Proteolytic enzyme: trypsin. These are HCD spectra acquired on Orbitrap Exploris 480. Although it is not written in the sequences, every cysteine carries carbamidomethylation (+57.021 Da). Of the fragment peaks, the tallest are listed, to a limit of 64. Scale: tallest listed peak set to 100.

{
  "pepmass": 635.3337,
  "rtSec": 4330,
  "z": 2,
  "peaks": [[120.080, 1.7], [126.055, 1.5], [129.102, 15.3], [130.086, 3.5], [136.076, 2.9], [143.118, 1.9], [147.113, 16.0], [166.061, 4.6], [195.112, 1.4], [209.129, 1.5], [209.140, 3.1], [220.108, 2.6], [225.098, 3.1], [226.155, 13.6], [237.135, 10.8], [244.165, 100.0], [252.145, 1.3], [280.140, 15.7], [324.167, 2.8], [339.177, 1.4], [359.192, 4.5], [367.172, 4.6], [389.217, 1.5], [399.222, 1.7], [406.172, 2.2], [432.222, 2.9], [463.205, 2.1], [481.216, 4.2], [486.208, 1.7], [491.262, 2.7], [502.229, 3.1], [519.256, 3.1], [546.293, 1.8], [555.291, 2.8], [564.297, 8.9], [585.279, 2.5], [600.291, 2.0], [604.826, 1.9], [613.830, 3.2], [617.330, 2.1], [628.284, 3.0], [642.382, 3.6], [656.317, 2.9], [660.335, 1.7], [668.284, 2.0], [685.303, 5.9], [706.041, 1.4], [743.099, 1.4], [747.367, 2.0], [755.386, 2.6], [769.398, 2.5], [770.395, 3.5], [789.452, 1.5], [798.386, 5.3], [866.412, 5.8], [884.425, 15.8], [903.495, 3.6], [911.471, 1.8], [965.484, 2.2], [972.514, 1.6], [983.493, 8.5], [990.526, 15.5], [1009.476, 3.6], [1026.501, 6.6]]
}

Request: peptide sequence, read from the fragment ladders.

With m/z 635.3337 and charge 2+, the precursor has a neutral mass of 1268.653 Da.

y series, C-terminal end first, starting from the mass of water plus a proton (19.018):
y1 147.113: +128.095 = K
y2 244.165: +97.052 = P
y3 359.192: +115.027 = D
y(n) 642.382: +283.190 = an unassigned stretch
y(n) 789.452: +147.070 = F
y(n) 903.495: +114.043 = N
y(n) 990.526: +87.031 = S
From the last y ion to the intact peptide (MH+): 279.13 = an unassigned stretch

The b-ion series, read from the N-terminus, with a start of 1.007 (one proton):
b(n) 280.140: +279.133 = an unassigned stretch
b(n) 367.172: +87.032 = S
b(n) 481.216: +114.044 = N
b(n) 628.284: +147.068 = F
b(n) 685.303: +57.019 = G
b(n) 798.386: +113.083 = L/I
b(n) 911.471: +113.085 = L/I
b(n) 1026.501: +115.030 = D
Delta mass, final b ion to full peptide (MH+ minus water): 225.15 = a gap that may be K + P (this step gives no order)

From these steps alone: (279.133 Da)SNFGLLDPK. L stands for leucine or isoleucine, which have the same mass.

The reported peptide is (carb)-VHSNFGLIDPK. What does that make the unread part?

The gap of 279.133 is (carb)-VH, calculated 279.133.
Whole peptide: calculated 1268.651 Da, measured 1268.653.

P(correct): 0.90
Fragment ions:
- 147.113: y1 +K
- 244.165: y2 +P
- 359.192: y3 +D
- 642.382: y6 +GLI
- 789.452: y7 +F
- 903.495: y8 +N
- 990.526: y9 +S
- 564.297: y10++ +H
- 280.140: b2 +(carb)-VH
- 367.172: b3 +S
- 481.216: b4 +N
- 628.284: b5 +F
- 685.303: b6 +G
- 798.386: b7 +L
- 911.471: b8 +I
- 1026.501: b9 +D
- 129.102: y1-H2O
- 130.086: y1-NH3
- 226.155: y2-H2O
- 972.514: y9-H2O
- 555.291: y10-H2O++
- 463.205: b4-H2O
- 668.284: b6-NH3
- 1009.476: b9-NH3
- 252.145: a2
- 339.177: a3
- 600.291: a5
- 770.395: a7
- 225.098: internal-HS
- 399.222: internal-GLID
- 406.172: internal-SNFG
- 432.222: internal-NFGL
- 486.208: internal-HSNF
- 120.080: Imm-F